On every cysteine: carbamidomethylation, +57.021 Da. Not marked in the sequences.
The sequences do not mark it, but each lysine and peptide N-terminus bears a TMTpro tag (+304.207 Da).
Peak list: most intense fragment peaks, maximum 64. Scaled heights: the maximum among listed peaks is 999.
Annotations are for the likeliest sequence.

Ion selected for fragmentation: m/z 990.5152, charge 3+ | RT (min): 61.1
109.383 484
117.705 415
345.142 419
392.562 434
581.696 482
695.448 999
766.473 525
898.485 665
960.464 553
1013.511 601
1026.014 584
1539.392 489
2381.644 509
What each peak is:
345.142 → int TQD
695.448 → y3
766.473 → y4
1013.511 → b6
Ranked matches:
- IDMYADGTQDLMMMIAVAPFK | 60%
Precursor neutral mass: 2968.524 Da

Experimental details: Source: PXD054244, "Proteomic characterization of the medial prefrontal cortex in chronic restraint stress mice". This sample is of Mus musculus origin. Recorded for this sample: material: medial prefrontal cortex. Digest: trypsin. Instrument | Orbitrap Fusion Lumos.